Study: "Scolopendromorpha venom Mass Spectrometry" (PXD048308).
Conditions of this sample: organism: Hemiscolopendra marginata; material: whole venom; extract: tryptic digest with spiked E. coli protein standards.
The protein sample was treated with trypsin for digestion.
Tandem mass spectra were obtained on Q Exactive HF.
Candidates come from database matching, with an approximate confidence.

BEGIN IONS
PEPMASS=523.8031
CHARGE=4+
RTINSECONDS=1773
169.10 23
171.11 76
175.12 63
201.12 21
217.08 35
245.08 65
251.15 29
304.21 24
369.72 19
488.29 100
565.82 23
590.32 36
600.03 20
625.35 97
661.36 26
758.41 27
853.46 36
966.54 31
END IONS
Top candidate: GLDEQTKKLILDLHNKAR (0.90)
Mods: none; Formula: C91H158N28O28; Theoretical neutral mass: 2091.1800 Da; Intensity explained: 73%; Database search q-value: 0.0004
Labelled peaks: 175.12 -> y1 +R | 488.29 -> y4 +NKA | 625.35 -> y5 +H | 369.72 -> y6++ +L | 853.46 -> y7 +D | 966.54 -> y8 +L | 171.11 -> b2 +GL | 217.08 -> int DE-CO | 245.08 -> int DE | 251.15 -> int LH